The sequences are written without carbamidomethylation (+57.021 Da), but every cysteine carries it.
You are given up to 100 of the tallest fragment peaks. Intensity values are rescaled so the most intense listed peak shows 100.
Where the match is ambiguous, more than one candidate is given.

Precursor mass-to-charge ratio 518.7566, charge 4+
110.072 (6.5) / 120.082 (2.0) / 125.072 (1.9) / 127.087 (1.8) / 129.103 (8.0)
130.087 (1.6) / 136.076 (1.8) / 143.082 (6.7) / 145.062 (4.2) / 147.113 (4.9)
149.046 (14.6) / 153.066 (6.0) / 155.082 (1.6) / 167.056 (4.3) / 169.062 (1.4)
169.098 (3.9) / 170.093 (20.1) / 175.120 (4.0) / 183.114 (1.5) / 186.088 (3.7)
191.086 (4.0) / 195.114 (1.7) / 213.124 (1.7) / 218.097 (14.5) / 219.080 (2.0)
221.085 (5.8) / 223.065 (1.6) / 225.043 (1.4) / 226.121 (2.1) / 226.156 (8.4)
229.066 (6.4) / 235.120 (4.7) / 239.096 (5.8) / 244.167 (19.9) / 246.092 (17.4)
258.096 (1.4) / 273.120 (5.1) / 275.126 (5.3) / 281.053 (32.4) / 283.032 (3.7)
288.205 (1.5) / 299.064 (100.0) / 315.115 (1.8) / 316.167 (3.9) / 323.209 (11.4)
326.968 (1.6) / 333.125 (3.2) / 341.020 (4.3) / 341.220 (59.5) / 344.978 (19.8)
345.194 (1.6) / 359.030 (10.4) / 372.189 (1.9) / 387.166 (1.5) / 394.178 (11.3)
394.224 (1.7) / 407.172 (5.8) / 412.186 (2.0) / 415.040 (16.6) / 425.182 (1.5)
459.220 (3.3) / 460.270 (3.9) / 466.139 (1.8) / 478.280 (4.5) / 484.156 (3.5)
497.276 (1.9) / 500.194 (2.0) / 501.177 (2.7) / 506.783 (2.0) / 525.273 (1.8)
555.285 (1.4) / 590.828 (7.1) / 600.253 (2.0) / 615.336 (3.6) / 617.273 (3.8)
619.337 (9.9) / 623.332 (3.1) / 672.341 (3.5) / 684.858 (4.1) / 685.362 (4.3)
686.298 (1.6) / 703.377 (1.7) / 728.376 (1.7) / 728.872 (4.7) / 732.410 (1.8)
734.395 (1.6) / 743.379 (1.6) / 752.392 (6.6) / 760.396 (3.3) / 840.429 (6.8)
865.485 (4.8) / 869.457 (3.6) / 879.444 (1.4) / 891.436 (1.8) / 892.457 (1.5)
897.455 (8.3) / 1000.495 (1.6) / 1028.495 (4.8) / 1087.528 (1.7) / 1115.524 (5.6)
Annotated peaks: 147.113 = y1 +K; 244.167 = y2 +P; 341.220 = y3 +P; 478.280 = y4 +H; 615.336 = y5 +H; 752.392 = y6 +H; 865.485 = y7 +I; 506.783 = y8(2+) +F; 590.828 = y10(2+) +PA; 394.224 = y10(3+); 619.337 = y11(2+) +G; 684.858 = y12(2+) +M; 728.376 = y13(2+) +S; 246.092 = b2 +NM; 333.125 = b3 +S; 617.273 = b6 +GQV; 129.103 = y1-H2O; 130.087 = y1-NH3; 226.156 = y2-H2O; 323.209 = y3-H2O; 460.270 = y4-H2O; 229.066 = b2-NH3; 315.115 = b3-H2O; 500.194 = b5-H2O; 501.177 = b5-NH3; 600.253 = b6-NH3; 686.298 = b7-H2O; 218.097 = a2; 226.121 = internal GPA; 273.120 = internal SGQ; 316.167 = internal PAF; 372.189 = internal SGQV; 412.186 = internal HHH; 525.273 = internal IHHH; 110.072 = H immonium; 120.082 = F immonium; 685.362 = y12(2+) isotope
Proposed peptide: NMSGQVSMGPAFIHHHPPK
Posterior probability: 0.99
Chemical formula: C91H138N28O24S2; Precursor error: +4.5 ppm; Cleavages seen: 14 of 18; Organism: Homo sapiens

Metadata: Material from Homo sapiens was analysed. Digestion was done with trypsin. MS/MS fragmentation: HCD.